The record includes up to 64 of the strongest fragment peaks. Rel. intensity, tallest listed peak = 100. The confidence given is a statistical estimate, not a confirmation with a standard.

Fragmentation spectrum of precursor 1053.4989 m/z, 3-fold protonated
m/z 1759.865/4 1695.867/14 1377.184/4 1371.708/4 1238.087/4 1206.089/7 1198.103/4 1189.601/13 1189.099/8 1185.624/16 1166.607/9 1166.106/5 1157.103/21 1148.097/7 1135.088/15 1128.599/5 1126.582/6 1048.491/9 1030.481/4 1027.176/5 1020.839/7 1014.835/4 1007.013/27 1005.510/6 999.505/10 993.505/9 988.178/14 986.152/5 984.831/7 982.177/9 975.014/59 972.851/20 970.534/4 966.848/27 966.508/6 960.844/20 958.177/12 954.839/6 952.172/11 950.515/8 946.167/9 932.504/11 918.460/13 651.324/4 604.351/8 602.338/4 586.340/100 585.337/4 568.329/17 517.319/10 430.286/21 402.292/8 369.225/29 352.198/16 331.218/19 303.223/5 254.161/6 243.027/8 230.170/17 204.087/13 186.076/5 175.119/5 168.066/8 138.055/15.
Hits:
1) (tmt)-TVSS(ph)PPTS(ph)PRPGSAATM(ox)ASSTSNIVPPR, probability 80%
2) (tmt)-TVSSPPT(ph)S(ph)PRPGSAATM(ox)ASSTSNIVPPR, probability 10%
3) anything else, probability 10%
These differ only in where the modification sits.
Neutral mass: 3157.475 Da
Peak assignments, assuming the first: {"y1": 175.12, "intact tag": 230.17, "y2-H2O": 254.16, "a1": 303.22, "b1": 331.22, "y3-NH3": 352.20, "y3": 369.23, "a2": 402.29, "b2": 430.29, "b3": 517.32, "b4-H3PO4": 586.34, "b10-H3PO4(2+)": 651.32, "y9": 970.53, "y20-CH4SO(2+)": 975.01, "y20(2+)": 1007.01, "p-H3PO4(3+)": 1020.84, "b8-H3PO4": 1048.49, "y11": 1128.60, "y24-H3PO4(2+)": 1189.10, "y24-H3PO4(2+) 13C": 1189.60, "y24-CH4SO(2+)": 1206.09, "y24(2+)": 1238.09, "y18-CH4SO": 1695.87, "y18": 1759.87}

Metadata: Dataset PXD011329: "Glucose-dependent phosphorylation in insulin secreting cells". The material is from Rattus norvegicus. Proteolytic enzyme: trypsin. Mass spectrometer: LTQ Orbitrap Elite.